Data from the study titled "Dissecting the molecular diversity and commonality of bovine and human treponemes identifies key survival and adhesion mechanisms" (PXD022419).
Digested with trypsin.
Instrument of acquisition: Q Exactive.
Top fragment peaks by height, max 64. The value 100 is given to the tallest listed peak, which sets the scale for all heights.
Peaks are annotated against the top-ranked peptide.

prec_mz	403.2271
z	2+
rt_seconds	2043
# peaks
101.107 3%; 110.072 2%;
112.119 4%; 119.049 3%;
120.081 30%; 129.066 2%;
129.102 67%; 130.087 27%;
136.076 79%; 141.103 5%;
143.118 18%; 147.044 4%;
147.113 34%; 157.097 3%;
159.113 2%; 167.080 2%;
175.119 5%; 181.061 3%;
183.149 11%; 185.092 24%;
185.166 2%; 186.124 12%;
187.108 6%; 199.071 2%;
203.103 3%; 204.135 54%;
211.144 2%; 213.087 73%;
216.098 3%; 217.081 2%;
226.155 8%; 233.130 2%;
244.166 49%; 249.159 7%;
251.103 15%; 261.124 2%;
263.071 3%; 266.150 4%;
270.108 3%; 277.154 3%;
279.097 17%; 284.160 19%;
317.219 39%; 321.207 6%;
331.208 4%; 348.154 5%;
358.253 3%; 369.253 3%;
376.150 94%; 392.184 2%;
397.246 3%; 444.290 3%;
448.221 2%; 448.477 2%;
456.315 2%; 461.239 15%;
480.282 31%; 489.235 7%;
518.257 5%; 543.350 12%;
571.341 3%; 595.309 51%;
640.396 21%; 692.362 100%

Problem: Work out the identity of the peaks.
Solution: 101.107: immonium K | 129.102: y(1)-18 | 130.087: y(1)-17 | 136.076: immonium Y | 147.113: y(1) | 183.149: a(2) | 185.092: PD-28 internal | 186.124: y(2)-18 | 187.108: y(2)-17 | 204.135: y(2) | 211.144: b(2) | 213.087: PD internal | 249.159: YL-28 internal | 251.103: DY-28 internal | 277.154: YL internal | 279.097: DY internal | 317.219: y(3) | 376.150: PDY internal | 392.184: DYL internal | 461.239: a(4) | 480.282: y(4) | 489.235: b(4) | 595.309: y(5) | 692.362: y(6)

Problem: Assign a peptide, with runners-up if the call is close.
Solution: {"IPDYLGK": "almost certain"}

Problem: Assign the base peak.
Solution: The annotation at m/z 692.362 is y(6), which stands for the last 6 residues (PDYLGK), charge 1+.